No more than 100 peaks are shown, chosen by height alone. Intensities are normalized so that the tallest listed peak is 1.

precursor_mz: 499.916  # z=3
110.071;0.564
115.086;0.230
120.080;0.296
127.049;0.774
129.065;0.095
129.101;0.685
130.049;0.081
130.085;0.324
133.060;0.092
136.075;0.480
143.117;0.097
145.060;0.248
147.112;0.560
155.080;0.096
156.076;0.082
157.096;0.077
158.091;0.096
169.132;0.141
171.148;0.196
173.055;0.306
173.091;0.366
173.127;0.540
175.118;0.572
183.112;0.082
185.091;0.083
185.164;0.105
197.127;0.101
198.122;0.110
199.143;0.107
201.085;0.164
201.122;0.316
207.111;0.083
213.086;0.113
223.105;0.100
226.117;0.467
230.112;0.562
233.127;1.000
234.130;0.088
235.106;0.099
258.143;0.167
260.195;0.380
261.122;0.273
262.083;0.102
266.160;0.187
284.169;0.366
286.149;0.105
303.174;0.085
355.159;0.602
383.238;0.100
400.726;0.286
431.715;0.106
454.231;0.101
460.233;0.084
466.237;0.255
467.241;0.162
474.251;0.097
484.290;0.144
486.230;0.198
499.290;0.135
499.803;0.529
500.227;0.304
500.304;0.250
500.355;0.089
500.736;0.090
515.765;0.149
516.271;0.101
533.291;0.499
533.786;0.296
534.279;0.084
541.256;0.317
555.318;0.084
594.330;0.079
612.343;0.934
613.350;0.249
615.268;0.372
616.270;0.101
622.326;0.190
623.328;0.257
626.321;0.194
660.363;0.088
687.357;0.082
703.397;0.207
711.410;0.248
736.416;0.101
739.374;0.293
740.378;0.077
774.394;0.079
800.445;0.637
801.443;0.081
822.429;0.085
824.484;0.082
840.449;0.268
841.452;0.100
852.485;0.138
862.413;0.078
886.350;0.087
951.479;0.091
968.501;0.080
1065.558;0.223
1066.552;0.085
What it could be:
#1 GDPYPQEVGATVHK, probability 99%
Chemical formula: C66H100N18O22
Cleavages seen: 11 of 13
Protein: Ferrochelatase, mitochondrial (Fech, P22315)
Organism: Mus musculus
Residues whose order the peaks leave open: G1-D2, P3-Y4
Annotated peaks:
- 147.112: y1
- 284.169: y2
- 383.238: y3
- 484.290: y4
- 555.318: y5
- 612.343: y6
- 711.410: y7
- 840.449: y8
- 968.501: y9
- 1065.558: y10
- 533.291: y10++
- 173.055: b2
- 129.101: y1-H2O
- 130.085: y1-NH3
- 266.160: y2-H2O
- 594.330: y6-H2O
- 822.429: y8-H2O
- 951.479: y9-NH3
- 145.060: a2
- 230.112: internal-GAT
- 355.159: internal-PQE
- 486.230: internal-PYPQ
- 110.071: immonium H
- 136.075: immonium Y
- 613.350: y6 13C
- 841.452: y8 13C

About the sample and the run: The sample comes from Mus musculus. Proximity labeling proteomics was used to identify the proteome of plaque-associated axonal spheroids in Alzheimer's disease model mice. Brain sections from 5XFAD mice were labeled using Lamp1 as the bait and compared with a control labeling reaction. Recorded for this sample: treatment: proximity labeling with Lamp1 bait. Proteins were digested with trypsin. Fragmentation: HCD; instrument: Q Exactive.